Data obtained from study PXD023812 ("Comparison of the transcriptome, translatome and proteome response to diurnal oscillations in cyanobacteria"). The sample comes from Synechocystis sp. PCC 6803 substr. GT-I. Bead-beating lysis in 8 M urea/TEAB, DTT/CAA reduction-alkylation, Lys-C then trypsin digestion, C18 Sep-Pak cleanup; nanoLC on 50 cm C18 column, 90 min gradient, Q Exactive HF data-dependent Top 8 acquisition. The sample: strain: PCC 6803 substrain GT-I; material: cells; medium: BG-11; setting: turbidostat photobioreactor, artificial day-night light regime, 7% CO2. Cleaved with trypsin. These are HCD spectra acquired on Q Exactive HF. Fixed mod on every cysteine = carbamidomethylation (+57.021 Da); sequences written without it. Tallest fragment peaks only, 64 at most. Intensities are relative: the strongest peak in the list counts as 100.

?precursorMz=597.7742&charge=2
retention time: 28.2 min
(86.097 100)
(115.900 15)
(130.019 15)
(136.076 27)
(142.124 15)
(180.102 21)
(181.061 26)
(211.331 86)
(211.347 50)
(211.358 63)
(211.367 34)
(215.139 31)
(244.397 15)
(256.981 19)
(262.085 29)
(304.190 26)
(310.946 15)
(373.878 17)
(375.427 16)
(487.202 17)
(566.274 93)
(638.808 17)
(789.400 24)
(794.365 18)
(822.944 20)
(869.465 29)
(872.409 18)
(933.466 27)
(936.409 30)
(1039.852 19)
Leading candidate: NM(ox)PGAM(ox)IAMAR
Confidence in the match: 0.35
Not ruled out: NM(ox)PGAMIAM(ox)AR 0.25
Positional isomers that this scan does not fully resolve.
Matched peaks (best match): 86.10 L/I immonium, 262.09 b2, 869.47 y9-CH4SO, 933.47 y9, 487.20 b5